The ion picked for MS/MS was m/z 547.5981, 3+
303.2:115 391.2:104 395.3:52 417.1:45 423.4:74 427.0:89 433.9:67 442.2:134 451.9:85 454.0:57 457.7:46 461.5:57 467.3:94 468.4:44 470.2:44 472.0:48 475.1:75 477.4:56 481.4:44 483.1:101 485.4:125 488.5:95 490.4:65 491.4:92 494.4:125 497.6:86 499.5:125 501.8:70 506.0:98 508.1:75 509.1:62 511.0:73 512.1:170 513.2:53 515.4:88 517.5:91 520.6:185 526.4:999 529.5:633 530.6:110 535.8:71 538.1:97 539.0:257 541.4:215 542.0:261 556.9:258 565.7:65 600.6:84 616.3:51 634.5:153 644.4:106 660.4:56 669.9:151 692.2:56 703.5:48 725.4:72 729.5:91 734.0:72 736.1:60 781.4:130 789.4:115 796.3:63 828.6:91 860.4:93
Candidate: RAVDAM(ox)EAHDPEKR
Est. probability: 99%
Formula: C66H109N23O24S; Theoretical neutral mass: 1639.7737 Da; Intensity explained: 32%; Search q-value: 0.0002; Residues whose order the peaks leave open: R1-D4, A5-M6, P11-E12, K13-R14
Peak identities:
303.2	y2
391.2	y6++
395.3	b7++
427.0	y7++
442.2	b4
491.4	y8++
499.5	b9++
529.5	y4
530.6	y4 isotope
556.9	b10++
600.6	y10++
644.4	y5
660.4	b6
669.9	b12++
781.4	y6
789.4	b7
860.4	b8

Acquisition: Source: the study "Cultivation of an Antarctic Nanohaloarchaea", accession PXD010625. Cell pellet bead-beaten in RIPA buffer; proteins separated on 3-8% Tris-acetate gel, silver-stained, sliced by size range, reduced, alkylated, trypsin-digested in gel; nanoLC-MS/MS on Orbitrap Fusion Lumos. Recorded for this sample: run type: fraction series; organism: Candidatus Nanohaloarchaeum antarcticus with Halorubrum lacusprofundi (enrichment co-culture); material: cells (whole cell protein extract); extract: SDS-PAGE gel slice, in-gel trypsin digest; fraction: gel slice 95-175 kDa. enzyme=trypsin. The mass spectrometer used for acquisition was Orbitrap Fusion Lumos. Fragments were measured at unit resolution, so match them within 0.5 m/z.